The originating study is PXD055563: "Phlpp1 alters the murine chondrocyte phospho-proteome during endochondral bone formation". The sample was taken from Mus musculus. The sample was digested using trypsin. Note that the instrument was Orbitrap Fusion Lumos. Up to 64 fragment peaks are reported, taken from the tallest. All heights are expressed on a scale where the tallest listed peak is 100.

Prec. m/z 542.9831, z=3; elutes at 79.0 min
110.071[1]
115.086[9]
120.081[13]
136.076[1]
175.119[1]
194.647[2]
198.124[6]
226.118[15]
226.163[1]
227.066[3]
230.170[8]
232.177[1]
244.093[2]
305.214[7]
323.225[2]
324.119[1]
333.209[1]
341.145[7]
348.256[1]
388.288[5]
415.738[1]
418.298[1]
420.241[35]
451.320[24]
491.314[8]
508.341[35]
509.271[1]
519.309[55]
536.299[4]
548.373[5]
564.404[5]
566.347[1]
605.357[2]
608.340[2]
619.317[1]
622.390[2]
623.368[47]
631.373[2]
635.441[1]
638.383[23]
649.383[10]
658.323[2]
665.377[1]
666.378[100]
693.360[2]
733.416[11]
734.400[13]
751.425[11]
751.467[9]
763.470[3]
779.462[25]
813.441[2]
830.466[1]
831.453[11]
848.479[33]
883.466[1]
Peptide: [+304.2071]-DVFIPQDGK[+304.2071] (0.99)
Modifications: a TMTpro tag on the N-terminus and a TMTpro tag on K9; Calculated monoisotopic mass: 1625.9274 Da; Bond coverage: 8 of 8; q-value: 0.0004; Protein's organism: Mus musculus
Interpreted peaks: 120.081 is imm F, 198.124 is internal PQ-CO, 226.118 is internal PQ, 226.163 is y1(2+), 244.093 is internal QD, 305.214 is intact tag, 341.145 is internal PQD, 415.738 is y5-H2O(2+), 420.241 is b1, 451.320 is y1, 491.314 is a2, 508.341 is y2, 519.309 is b2, 605.357 is y3-H2O, 623.368 is y3, 638.383 is a3, 666.378 is b3, 733.416 is y4-H2O, 734.400 is y4-NH3, 751.425 is y4, 751.467 is a4, 779.462 is b4, 830.466 is y5-H2O, 831.453 is y5-NH3, 848.479 is y5